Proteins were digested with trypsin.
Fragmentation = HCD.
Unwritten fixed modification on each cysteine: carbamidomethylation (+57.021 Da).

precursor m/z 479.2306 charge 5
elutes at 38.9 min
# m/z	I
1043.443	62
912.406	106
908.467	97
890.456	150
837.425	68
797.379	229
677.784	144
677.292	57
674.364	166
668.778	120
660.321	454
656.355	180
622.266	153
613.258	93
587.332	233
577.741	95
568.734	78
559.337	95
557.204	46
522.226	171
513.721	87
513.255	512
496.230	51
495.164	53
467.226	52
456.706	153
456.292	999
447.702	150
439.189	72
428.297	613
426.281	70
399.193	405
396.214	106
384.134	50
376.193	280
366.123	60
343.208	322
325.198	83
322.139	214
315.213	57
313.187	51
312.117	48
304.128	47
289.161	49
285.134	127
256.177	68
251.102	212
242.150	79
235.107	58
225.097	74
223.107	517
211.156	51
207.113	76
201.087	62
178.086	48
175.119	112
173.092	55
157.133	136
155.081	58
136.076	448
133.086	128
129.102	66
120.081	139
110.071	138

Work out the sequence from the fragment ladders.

The precursor ion at m/z 479.2306 carries charge 5+, so its neutral mass is 2391.117 Da.

y series, C-terminal end first, starting from the mass of water plus a proton (19.018):
y1 175.119: +156.101 = R
y2 289.161: +114.042 = N
y3 376.193: +87.032 = S
y4 513.255: +137.062 = H
y5 660.321: +147.066 = F
y6 797.379: +137.058 = H
y7 912.406: +115.027 = a gap consistent with D
y8 1043.443: +131.037 = M
MH+ minus the last y ion: 1348.68 = a gap, not read here

Here is the b series, read from the N-terminus and starting from a proton (1.007):
b2 256.177: +255.170 = tentatively R + V, order unknown
b3 343.208: +87.031 = S
b4 456.292: +113.084 = L/I
b5 587.332: +131.040 = M
b6 674.364: +87.032 = S
b7 837.425: +163.061 = Y
b8 908.467: +71.042 = A

The complement of y 1043.443 lies 441.22 from b 908.467: a gap, not read here

Result: {255.170}SLMSYA{441.22}M{115.027}HFHSNR, incomplete where a mass is shown. Mass does not tell L from I, so L stands for either.

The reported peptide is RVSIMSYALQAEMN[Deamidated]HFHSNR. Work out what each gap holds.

- RV: calculated 255.170, observed 255.170
- LQAE: calculated 441.222, observed 441.22
- N[Deamidated]: calculated 115.027, observed 115.027
Whole peptide: calculated 2391.121 Da, measured 2391.117.

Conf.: almost certain, 99%
What each peak is:
y1	175.119
y2	289.161
y3	376.193
y4	513.255
y5	660.321
y6	797.379
y6++	399.193
y7	912.406
y7++	456.706
y8	1043.443
y8++	522.226
y10++	622.266
b2	256.177
b3	343.208
b4	456.292
b5	587.332
b6	674.364
b7	837.425
b8	908.467
y4-NH3	496.230
y7-H2O++	447.702
y9-H2O++	577.741
y10-H2O++	613.258
y11-H2O++	677.292
y11-NH3++	677.784
b2-NH3++	120.081
b3-H2O	325.198
b6-H2O	656.355
b8-H2O	890.456
a3	315.213
a4	428.297
a5	559.337
int. AE-CO	173.092
int. AE	201.087
int. YA-CO	207.113
int. SY-CO	223.107
int. HS	225.097
int. YA	235.107
int. LQ	242.150
int. SY	251.102
int. HF	285.134
int. SYA-H2O	304.128
int. ALQ	313.187
int. SYA	322.139
int. MN[Deamidated]H	384.134
imm. H	110.071
imm. Y	136.076